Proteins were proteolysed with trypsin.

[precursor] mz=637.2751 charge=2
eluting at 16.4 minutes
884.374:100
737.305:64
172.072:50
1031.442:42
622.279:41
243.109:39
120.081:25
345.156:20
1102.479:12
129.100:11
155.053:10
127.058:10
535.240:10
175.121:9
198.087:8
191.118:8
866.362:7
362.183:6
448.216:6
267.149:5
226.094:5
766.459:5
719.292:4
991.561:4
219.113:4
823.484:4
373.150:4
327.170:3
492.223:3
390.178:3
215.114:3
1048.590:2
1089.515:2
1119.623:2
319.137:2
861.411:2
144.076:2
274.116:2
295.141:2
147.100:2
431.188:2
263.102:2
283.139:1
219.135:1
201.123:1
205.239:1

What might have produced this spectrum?
GNAFFDSSSGER - 0.99

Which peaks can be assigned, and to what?
mz,ion
120.081,immonium F
144.076,a2
172.072,b2
175.121,y1
191.118,internal AF-CO
215.114,a3
219.113,internal AF
243.109,b3
263.102,internal FD
362.183,a4
373.150,b4-NH3
390.178,b4
431.188,y4-NH3
448.216,y4
622.279,y6
719.292,y7-H2O
737.305,y7
866.362,y8-H2O
884.374,y8
1031.442,y9
1102.479,y10

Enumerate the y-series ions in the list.
y1, y4, y6, y7, y8, y9 and y10.

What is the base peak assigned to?
That's y8 at m/z 884.374, in other words the last 8 residues (FDSSSGER), charge 1+.